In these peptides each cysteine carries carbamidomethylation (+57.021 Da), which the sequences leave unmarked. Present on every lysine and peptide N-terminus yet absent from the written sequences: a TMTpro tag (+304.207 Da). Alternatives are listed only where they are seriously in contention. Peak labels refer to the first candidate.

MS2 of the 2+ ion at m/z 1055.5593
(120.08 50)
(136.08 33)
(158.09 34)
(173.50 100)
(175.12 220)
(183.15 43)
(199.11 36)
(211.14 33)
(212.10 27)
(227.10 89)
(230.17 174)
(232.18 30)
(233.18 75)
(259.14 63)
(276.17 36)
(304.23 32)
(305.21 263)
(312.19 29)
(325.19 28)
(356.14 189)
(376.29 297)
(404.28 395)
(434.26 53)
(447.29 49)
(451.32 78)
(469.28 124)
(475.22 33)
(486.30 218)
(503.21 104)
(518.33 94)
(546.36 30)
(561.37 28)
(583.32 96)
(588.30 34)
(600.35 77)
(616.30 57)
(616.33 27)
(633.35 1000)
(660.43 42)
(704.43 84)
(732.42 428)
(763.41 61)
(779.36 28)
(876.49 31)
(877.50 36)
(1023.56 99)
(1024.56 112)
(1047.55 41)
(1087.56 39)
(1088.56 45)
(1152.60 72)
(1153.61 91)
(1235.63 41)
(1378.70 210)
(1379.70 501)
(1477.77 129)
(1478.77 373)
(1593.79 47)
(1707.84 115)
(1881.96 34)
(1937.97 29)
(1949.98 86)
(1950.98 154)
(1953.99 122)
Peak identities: 175.12 is y1; 276.17 is y2; 486.30 is y4; 600.35 is y5; 763.41 is y6; 876.49 is y7; 1023.56 is y8; 1152.60 is y9; 1378.70 is y11; 1477.77 is y12; 404.28 is b1; 518.33 is b2; 633.35 is b3; 732.42 is b4; 1087.56 is b7; 158.09 is y1-17; 259.14 is y2-17; 469.28 is y4-17; 583.32 is y5-17; 616.33 is b3-17; 376.29 is a1; 704.43 is a4; 183.15 is internal-PL-28; 199.11 is internal-PE-28; 211.14 is internal-PL; 212.10 is internal-NP; 227.10 is internal-PE; 312.19 is internal-PLT; 325.19 is internal-NPL; 356.14 is internal-PEE; 503.21 is internal-PEEF; 616.30 is internal-PEEFL; 779.36 is internal-PEEFLY; 120.08 is immonium F; 136.08 is immonium Y; 305.21 is whole tag; 1024.56 is y8 M+1; 1088.56 is b7 M+1; 1153.61 is y9 M+1
Possible peptides:
- VNDVPEEFLYNPLTR 99%
PTMs: only the fixed ones; Elemental formula: C90[13C]7H149N21[15N]2O29; Calculated mass: 2109.1067 Da; Share of listed intensity explained: 69%; Cleavages seen: 12 of 14; Protein match: SEC24 homolog B, COPII coat complex component (Sec24b, A0ABK0LR69); Location: 648-662; Protein's organism: Rattus norvegicus; Stretches of unproven order: P5-E6, P12-L13

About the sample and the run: Source species: Rattus norvegicus. Recorded for this sample: material: whole brain. The peptides result from digestion with trypsin. MS instrument: Orbitrap Fusion | fragmentation: HCD.